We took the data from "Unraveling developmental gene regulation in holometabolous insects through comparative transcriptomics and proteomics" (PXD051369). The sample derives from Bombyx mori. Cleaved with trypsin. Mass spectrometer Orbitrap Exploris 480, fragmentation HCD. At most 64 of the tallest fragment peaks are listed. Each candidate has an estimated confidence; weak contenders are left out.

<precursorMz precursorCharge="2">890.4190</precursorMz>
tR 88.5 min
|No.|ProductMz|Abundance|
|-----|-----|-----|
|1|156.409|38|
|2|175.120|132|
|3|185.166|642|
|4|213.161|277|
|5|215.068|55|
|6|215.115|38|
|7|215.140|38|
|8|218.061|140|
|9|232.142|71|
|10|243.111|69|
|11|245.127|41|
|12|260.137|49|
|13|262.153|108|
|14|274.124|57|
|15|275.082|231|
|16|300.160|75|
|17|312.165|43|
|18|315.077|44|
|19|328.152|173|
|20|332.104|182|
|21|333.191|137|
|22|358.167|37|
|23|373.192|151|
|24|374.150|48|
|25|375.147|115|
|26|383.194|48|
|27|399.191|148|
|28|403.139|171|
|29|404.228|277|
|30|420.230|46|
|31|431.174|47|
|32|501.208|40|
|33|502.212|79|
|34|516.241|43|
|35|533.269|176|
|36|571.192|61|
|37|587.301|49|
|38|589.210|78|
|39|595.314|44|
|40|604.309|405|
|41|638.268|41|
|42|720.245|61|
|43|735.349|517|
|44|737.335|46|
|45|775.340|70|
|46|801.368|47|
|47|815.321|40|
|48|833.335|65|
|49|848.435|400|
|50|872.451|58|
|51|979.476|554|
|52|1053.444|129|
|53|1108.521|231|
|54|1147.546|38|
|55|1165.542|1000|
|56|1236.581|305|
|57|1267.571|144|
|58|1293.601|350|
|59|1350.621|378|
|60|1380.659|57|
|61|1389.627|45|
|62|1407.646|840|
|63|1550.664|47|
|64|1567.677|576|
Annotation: y1 = 175.12, a2 = 185.17, b2 = 213.16, internal C(cam)G = 218.06, internal GGGA = 243.11, y2-NH3 = 245.13, y2 = 262.15, internal IC(cam) = 274.12, internal C(cam)GG = 275.08, internal C(cam)GGG = 332.10, y3 = 333.19, b3 = 373.19, y4 = 404.23, y5-NH3 = 516.24, y5 = 533.27, y6 = 604.31, y7 = 735.35, y16-H2O++ = 775.34, b9 = 801.37, y8 = 848.44, y9 = 979.48, y10 = 1108.52, y11 = 1165.54, y12 = 1236.58, y13 = 1293.60, y14 = 1350.62, y15-H2O = 1389.63, y15 = 1407.65, y16 = 1567.68
Candidate peptides:
#1 VIC(cam)GGGAGEMLMAEAASR, probability 99%
Mods: carbamidomethylation on C3
Calculated monoisotopic mass: 1778.8114 Da
Share of listed intensity explained: 78%
Backbone bonds with an ion: 16 of 17
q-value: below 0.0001
Measured neutral mass: 1778.823 Da
Residues whose order the peaks leave open: V1-I2